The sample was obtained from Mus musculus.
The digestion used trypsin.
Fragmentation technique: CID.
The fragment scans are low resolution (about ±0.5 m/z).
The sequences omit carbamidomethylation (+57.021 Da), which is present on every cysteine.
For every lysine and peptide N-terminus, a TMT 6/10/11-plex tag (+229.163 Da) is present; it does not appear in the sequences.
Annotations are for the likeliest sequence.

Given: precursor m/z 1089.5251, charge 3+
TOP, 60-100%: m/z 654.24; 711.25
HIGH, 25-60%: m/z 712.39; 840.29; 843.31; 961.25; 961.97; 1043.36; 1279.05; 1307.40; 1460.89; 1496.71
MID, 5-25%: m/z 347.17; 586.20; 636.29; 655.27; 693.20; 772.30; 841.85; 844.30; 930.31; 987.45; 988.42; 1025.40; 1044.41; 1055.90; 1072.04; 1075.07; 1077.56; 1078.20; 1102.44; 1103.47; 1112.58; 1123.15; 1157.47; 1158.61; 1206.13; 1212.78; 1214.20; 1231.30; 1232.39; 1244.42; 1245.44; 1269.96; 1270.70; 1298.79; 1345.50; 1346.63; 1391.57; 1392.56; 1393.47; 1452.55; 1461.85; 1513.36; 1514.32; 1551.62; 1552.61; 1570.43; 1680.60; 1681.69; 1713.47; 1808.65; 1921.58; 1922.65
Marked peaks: 347.17 y3 +ATR; 654.24 y6 +PPL; 711.25 y7 +G; 840.29 y8 +E; 987.45 y9 +F; 1102.44 y10 +D; 1345.50 y12 +NE; 1055.90 y18^2; 1112.58 y19^2 +N; 586.20 b3 +ELN; 772.30 b4 +W; 843.31 b5 +A; 930.31 b6 +S; 1043.36 b7 +I; 1157.47 b8 +N; 1244.42 b9 +S; 1391.57 b10 +F; 1551.62 b11 +C; 1680.60 b12 +E; 1808.65 b13 +Q; 961.97 b14^2 +L; 1214.20 b18^2; 1279.05 b19^2 +E; 1307.40 b20^2 +G; 1460.89 b23^2 +PPL; 636.29 y6-H2O; 693.20 y7-H2O; 1025.40 b7-H2O; 1269.96 b19-H2O^2 or b19-NH3^2; 655.27 y6 13C; 712.39 y7 13C; 844.30 b5 13C; 988.42 y9 13C; 1044.41 b7 13C; 1103.47 y10 13C; 1158.61 b8 13C; 1245.44 b9 13C; 1346.63 y12 13C; 1392.56 b10 13C; 1552.61 b11 13C; 1681.69 b12 13C
Match: ELNWASINSFCEQLNEDFEGPPLATR
Match confidence: 99%
Mods: only the fixed ones
Calculated mass: 3265.5553 Da
Intensity explained: 78%
Bond coverage: 18 of 25
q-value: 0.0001
From protein: ADP-ribosylation factor-binding protein GGA1 (Gga1, Q8R0H9)
Protein positions: 24-49
Taxon: Mus musculus
Residues whose order the peaks leave open: E1-N3, N15-E16, P21-L23, A24-R26